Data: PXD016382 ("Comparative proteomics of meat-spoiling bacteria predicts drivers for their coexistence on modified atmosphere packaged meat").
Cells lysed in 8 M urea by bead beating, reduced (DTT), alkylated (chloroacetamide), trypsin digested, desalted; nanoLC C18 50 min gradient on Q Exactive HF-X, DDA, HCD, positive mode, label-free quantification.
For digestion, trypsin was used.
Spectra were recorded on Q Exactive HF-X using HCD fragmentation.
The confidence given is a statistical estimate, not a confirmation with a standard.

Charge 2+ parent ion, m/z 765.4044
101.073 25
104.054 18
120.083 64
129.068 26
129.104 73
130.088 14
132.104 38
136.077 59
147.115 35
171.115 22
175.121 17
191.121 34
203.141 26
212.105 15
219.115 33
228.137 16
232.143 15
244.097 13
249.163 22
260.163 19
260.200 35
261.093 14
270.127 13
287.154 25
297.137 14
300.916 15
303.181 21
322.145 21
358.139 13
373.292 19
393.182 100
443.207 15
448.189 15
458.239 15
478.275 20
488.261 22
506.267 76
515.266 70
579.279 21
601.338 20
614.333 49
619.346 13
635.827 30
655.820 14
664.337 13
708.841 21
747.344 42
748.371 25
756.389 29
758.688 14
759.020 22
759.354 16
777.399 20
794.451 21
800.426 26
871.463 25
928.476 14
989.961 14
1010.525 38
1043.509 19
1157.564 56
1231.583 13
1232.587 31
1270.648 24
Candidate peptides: {"KTLEEAQAGDNIGAL": 0.99}
Formula: C64H108N18O25
Precursor mass error: +13.7 ppm
Intensity explained: 25%
Backbone bonds with an ion: 9 of 14
Precursor neutral mass: 1528.794 Da
Order not fixed by the main ion series: K1-E5, A6-Q7
Matched peaks: immonium Q 101.073; y1 132.104; y2 203.141; internal-AGD 244.097; y3 260.163; internal-AGDN 358.139; b11++ 579.279; b5 601.338; b12++ 635.827; b13-NH3++ 655.820; b13++ 664.337; parent-H2O++ 756.389; b7 800.426; b8 871.463; b9 928.476; b10 1043.509; b11 1157.564; b12 1270.648